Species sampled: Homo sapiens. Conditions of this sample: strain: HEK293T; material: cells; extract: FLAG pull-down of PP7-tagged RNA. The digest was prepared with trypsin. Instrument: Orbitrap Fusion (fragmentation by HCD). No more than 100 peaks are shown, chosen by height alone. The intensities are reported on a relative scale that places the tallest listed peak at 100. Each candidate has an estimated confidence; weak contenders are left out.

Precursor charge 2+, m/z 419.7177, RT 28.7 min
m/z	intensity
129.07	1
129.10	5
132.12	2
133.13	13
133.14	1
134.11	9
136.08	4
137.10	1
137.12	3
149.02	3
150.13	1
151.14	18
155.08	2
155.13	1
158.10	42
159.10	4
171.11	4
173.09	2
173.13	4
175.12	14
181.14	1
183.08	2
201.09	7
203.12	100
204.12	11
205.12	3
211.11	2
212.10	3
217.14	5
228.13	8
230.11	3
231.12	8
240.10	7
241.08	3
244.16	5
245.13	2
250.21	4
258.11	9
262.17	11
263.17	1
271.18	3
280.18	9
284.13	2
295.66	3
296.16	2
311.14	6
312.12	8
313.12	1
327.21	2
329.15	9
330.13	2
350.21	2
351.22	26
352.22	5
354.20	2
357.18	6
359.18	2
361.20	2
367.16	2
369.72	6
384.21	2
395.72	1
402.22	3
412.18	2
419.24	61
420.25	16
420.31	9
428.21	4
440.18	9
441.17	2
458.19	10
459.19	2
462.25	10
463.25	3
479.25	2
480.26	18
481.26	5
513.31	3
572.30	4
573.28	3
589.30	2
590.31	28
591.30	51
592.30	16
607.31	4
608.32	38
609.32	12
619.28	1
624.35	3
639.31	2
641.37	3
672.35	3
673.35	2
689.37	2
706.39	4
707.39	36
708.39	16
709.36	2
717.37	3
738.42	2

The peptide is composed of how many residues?
7 amino acid residues.

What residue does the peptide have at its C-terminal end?
K, that is, lysine.

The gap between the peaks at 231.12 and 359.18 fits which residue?
Observed 128.06, residue mass 128.06, matched to glutamine (Q).

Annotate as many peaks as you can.
- 151.14: y1
- 280.18: y2
- 351.22: y3
- 480.26: y4
- 608.32: y5
- 707.39: y6
- 354.20: y6^2+
- 231.12: b2
- 359.18: b3
- 133.13: y1-H2O
- 134.11: y1-NH3
- 262.17: y2-H2O
- 462.25: y4-H2O
- 590.31: y5-H2O
- 591.30: y5-NH3
- 295.66: y5-H2O^2+
- 689.37: y6-H2O
- 203.12: a2
- 173.09: int EA-CO
- 183.08: int EA-H2O
- 201.09: int EA
- 228.13: int VQ
- 230.11: int QE-CO
- 240.10: int QE-H2O
- 258.11: int QE
- 311.14: int QEA-H2O
- 312.12: int EAE-H2O
- 329.15: int QEA
- 330.13: int EAE
- 357.18: int VQE
- 428.21: int VQEA
- 458.19: int QEAE
- 204.12: a2 13C
- 263.17: y2-H2O 13C
- 313.12: int EAE-H2O 13C
- 352.22: y3 13C
- 459.19: int QEAE 13C
- 463.25: y4-H2O 13C
- 481.26: y4 13C
- 592.30: y5-NH3 13C
- 609.32: y5 13C
- 708.39: y6 13C

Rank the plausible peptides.
MVQEAEK(+4)
Assignment confidence: 0.99
Alternative assignments: none in contention